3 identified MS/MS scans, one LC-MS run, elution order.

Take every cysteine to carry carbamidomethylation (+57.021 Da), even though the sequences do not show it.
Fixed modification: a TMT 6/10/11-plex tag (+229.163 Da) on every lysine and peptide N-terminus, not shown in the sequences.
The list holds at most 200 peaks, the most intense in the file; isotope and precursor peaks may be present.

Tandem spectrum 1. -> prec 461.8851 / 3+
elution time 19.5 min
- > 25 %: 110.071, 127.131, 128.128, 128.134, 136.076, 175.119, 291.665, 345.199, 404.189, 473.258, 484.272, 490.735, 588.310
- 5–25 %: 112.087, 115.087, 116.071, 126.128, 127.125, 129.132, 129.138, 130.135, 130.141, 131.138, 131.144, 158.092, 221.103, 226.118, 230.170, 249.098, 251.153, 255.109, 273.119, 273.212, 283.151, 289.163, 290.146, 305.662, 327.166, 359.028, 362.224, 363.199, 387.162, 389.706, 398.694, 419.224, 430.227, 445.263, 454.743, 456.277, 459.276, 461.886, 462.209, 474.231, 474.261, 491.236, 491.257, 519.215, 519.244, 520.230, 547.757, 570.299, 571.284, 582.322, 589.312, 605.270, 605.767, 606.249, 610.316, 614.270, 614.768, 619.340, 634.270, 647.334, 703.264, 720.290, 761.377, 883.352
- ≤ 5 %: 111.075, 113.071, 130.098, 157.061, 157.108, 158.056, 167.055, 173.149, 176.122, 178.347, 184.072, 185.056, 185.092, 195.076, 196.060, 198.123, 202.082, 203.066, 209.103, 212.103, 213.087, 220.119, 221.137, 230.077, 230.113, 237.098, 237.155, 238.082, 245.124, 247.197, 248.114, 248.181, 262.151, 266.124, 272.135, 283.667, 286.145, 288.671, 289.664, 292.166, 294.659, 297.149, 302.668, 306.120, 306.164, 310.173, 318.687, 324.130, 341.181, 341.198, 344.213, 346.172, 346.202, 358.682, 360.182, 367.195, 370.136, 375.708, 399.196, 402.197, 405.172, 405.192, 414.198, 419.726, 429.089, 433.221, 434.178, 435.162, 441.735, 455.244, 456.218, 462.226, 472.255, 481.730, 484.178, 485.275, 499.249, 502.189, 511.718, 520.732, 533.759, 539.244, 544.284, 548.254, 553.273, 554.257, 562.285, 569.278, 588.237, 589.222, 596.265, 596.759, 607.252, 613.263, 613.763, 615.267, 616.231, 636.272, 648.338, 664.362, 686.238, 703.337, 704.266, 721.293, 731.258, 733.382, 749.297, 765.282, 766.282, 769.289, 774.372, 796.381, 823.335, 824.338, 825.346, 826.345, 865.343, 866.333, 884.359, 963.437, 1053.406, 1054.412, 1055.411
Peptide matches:
- DRYNSDNDR: near certain, 99%
Explained intensity: 48% | Cleavages seen: 8 of 8 | Neutral mass: 1382.633 Da
Explained peaks: 175.119 = y(1) +R; 290.146 = y(2) +D; 404.189 = y(3) +N; 519.215 = y(4) +D; 606.249 = y(5) +S; 720.290 = y(6) +N; 883.352 = y(7) +Y; 520.230 = y(8)(2+) +R; 345.199 = b(1) +D; 251.153 = b(2)(2+) +R; 664.362 = b(3) +Y; 389.706 = b(4)(2+) +N; 433.221 = b(5)(2+) +S; 490.735 = b(6)(2+) +D; 547.757 = b(7)(2+) +N; 605.270 = b(8)(2+) +D; 157.108 = y(1)-H2O; 158.092 = y(1)-NH3; 272.135 = y(2)-H2O; 273.119 = y(2)-NH3; 387.162 = y(3)-NH3; 502.189 = y(4)-NH3; 588.237 = y(5)-H2O; 589.222 = y(5)-NH3; 703.264 = y(6)-NH3; 865.343 = y(7)-H2O; 866.333 = y(7)-NH3; 511.718 = y(8)-NH3(2+); 484.272 = b(2)-NH3; 647.334 = b(3)-NH3; 761.377 = b(4)-NH3; 963.437 = b(6)-NH3; 481.730 = b(6)-H2O(2+); 539.244 = b(7)-NH3(2+); 596.265 = b(8)-H2O(2+); 596.759 = b(8)-NH3(2+); 461.886 = p(3+); 112.087 = imm. R-NH3; 136.076 = imm. Y; 230.170 = intact tag; 126.128 = reporter ion; 127.125 = reporter ion; 127.131 = reporter ion; 128.128 = reporter ion; 128.134 = reporter ion; 129.132 = reporter ion; 129.138 = reporter ion; 130.135 = reporter ion; 130.141 = reporter ion; 131.138 = reporter ion; 131.144 = reporter ion; 176.122 = y(1) iso1; 346.202 = b(1) iso1; 405.192 = y(3) iso1; 485.275 = b(2)-NH3 iso1; 491.236 = b(6)(2+) iso1; 520.732 = y(8)(2+) iso1; 548.254 = b(7)(2+) iso1; 605.767 = b(8)(2+) iso1; 607.252 = y(5) iso1; 648.338 = b(3)-NH3 iso1; 704.266 = y(6)-NH3 iso1; 721.293 = y(6) iso1; 884.359 = y(7) iso1

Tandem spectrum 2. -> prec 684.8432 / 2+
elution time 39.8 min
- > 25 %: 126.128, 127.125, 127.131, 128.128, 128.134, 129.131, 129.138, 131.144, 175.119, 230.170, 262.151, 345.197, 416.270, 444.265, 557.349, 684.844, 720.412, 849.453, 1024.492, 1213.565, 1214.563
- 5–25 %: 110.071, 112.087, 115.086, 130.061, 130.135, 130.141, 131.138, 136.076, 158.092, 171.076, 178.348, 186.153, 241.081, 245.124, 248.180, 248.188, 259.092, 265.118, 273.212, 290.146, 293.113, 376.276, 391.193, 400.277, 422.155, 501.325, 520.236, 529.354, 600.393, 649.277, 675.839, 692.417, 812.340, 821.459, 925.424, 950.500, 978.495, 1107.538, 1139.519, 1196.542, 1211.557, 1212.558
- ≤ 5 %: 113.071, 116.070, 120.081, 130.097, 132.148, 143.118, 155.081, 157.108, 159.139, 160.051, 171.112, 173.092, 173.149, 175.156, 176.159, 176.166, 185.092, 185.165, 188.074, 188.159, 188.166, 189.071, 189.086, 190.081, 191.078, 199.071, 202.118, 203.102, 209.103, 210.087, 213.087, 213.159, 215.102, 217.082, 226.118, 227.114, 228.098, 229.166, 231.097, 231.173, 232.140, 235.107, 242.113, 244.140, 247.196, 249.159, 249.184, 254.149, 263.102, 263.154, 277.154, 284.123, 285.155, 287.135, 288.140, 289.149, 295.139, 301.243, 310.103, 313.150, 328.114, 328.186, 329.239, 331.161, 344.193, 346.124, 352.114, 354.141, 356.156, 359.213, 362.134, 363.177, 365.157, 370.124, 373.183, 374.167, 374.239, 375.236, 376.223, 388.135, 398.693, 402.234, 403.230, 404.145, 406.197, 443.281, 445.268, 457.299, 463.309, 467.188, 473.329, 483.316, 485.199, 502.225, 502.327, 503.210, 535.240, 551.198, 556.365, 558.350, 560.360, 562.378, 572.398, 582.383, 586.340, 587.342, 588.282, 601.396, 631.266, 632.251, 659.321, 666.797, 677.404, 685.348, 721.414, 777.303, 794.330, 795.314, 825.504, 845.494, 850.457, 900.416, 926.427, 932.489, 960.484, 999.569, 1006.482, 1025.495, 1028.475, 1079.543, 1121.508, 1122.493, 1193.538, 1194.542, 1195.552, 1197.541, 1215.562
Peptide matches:
- DVIYEEESR: near certain, 99%
Explained intensity: 76% | Cleavages seen: 8 of 8 | Neutral mass: 1367.672 Da
Explained peaks: 175.119 = y(1) +R; 262.151 = y(2) +S; 391.193 = y(3) +E; 520.236 = y(4) +E; 649.277 = y(5) +E; 812.340 = y(6) +Y; 925.424 = y(7) +I; 1024.492 = y(8) +V; 345.197 = b(1) +D; 444.265 = b(2) +V; 557.349 = b(3) +I; 720.412 = b(4) +Y; 849.453 = b(5) +E; 978.495 = b(6) +E; 1107.538 = b(7) +E; 157.108 = y(1)-H2O; 158.092 = y(1)-NH3; 244.140 = y(2)-H2O; 245.124 = y(2)-NH3; 373.183 = y(3)-H2O; 374.167 = y(3)-NH3; 502.225 = y(4)-H2O; 503.210 = y(4)-NH3; 631.266 = y(5)-H2O; 632.251 = y(5)-NH3; 794.330 = y(6)-H2O; 795.314 = y(6)-NH3; 1006.482 = y(8)-H2O; 960.484 = b(6)-H2O; 416.270 = a(2); 529.354 = a(3); 692.417 = a(4); 821.459 = a(5); 950.500 = a(6); 1079.543 = a(7); 675.839 = p-H2O(2+); 684.844 = p(2+); 185.165 = internal-VI-CO; 189.086 = internal-ES-CO; 199.071 = internal-ES-H2O; 213.159 = internal-VI; 217.082 = internal-ES; 231.097 = internal-EE-CO; 241.081 = internal-EE-H2O; 249.159 = internal-IY-CO; 259.092 = internal-EE; 265.118 = internal-YE-CO; 277.154 = internal-IY; 293.113 = internal-YE; 328.114 = internal-EES-H2O; 346.124 = internal-EES; 370.124 = internal-EEE-H2O; 376.223 = internal-VIY; 388.135 = internal-EEE; 404.145 = internal-YEE-H2O; 406.197 = internal-IYE; 422.155 = internal-YEE; 535.240 = internal-IYEE; 551.198 = internal-YEEE; 112.087 = imm. R-NH3; 136.076 = imm. Y; 230.170 = intact tag; 126.128 = reporter ion; 127.125 = reporter ion; 127.131 = reporter ion; 128.128 = reporter ion; 128.134 = reporter ion; 129.131 = reporter ion; 129.138 = reporter ion; 130.135 = reporter ion; 130.141 = reporter ion; 131.138 = reporter ion; 131.144 = reporter ion; 132.148 = reporter ion iso1; 231.173 = intact tag iso1; 263.154 = y(2) iso1; 445.268 = b(2) iso1; 558.350 = b(3) iso1; 685.348 = p(2+) iso1; 721.414 = b(4) iso1; 850.457 = b(5) iso1; 926.427 = y(7) iso1; 1025.495 = y(8) iso1

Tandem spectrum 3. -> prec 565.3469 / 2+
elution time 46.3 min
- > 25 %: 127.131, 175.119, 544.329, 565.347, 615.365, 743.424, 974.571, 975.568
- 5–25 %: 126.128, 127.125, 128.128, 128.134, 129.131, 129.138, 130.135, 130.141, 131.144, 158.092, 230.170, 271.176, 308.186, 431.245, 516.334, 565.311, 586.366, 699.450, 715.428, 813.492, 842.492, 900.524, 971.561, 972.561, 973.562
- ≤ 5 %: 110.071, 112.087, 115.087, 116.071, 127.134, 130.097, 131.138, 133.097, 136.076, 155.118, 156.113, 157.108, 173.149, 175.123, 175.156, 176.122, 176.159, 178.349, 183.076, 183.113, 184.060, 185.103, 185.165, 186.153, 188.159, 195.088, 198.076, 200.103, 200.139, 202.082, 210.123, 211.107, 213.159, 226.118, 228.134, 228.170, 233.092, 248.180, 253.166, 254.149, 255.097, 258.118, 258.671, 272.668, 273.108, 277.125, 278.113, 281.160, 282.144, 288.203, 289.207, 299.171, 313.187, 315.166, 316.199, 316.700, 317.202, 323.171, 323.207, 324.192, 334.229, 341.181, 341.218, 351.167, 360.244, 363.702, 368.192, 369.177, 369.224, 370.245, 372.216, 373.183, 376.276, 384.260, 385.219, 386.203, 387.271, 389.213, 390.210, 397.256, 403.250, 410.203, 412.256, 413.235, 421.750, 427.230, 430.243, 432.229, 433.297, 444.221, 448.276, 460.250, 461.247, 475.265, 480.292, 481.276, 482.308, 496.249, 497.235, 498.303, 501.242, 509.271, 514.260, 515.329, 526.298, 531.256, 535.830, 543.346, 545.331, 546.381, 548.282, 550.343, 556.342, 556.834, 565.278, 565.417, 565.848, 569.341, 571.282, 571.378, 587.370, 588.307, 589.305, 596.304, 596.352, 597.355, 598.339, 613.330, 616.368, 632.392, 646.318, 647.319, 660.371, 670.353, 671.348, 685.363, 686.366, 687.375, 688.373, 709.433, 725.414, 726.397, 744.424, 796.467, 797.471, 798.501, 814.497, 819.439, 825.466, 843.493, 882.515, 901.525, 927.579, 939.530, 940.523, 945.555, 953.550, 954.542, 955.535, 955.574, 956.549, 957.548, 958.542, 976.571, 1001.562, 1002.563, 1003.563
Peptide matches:
- SNLAQVIR: near certain, 99%
Explained intensity: 70% | Cleavages seen: 7 of 7 | Taxon: Homo sapiens | Neutral mass: 1128.679 Da
Explained peaks: 175.119 = y(1) +R; 288.203 = y(2) +I; 387.271 = y(3) +V; 515.329 = y(4) +Q; 586.366 = y(5) +A; 699.450 = y(6) +L; 813.492 = y(7) +N; 317.202 = b(1) +S; 431.245 = b(2) +N; 544.329 = b(3) +L; 615.365 = b(4) +A; 743.424 = b(5) +Q; 842.492 = b(6) +V; 955.574 = b(7) +I; 157.108 = y(1)-H2O; 158.092 = y(1)-NH3; 271.176 = y(2)-NH3; 370.245 = y(3)-NH3; 498.303 = y(4)-NH3; 569.341 = y(5)-NH3; 796.467 = y(7)-NH3; 413.235 = b(2)-H2O; 597.355 = b(4)-H2O; 598.339 = b(4)-NH3; 725.414 = b(5)-H2O; 726.397 = b(5)-NH3; 825.466 = b(6)-NH3; 403.250 = a(2); 516.334 = a(3); 587.370 = a(4); 715.428 = a(5); 814.497 = a(6); 927.579 = a(7); 556.342 = p-H2O(2+); 556.834 = p-NH3(2+); 565.347 = p(2+); 185.165 = internal-VI-CO; 200.103 = internal-AQ; 200.139 = internal-NL-CO; 213.159 = internal-VI; 228.134 = internal-NL; 299.171 = internal-NLA; 313.187 = internal-LAQ; 341.218 = internal-QVI; 412.256 = internal-LAQV; 427.230 = internal-NLAQ; 112.087 = imm. R-NH3; 230.170 = intact tag; 126.128 = reporter ion; 127.125 = reporter ion; 127.131 = reporter ion; 127.134 = reporter ion; 128.128 = reporter ion; 128.134 = reporter ion; 129.131 = reporter ion; 129.138 = reporter ion; 130.135 = reporter ion; 130.141 = reporter ion; 131.138 = reporter ion; 131.144 = reporter ion; 176.122 = y(1) iso1; 545.331 = b(3) iso1; 565.848 = p(2+) iso1; 616.368 = b(4) iso1; 744.424 = b(5) iso1; 843.493 = b(6) iso1

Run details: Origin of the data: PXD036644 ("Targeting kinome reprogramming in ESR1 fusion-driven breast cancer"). Species listed for the study: Homo sapiens and Mus musculus. Sample details: material: patient-derived xenograft tumor; clinical group: ER-positive breast cancer; fraction: 04. Protein cleavage by trypsin. Spectra were acquired by HCD fragmentation; the instrument was LTQ Orbitrap.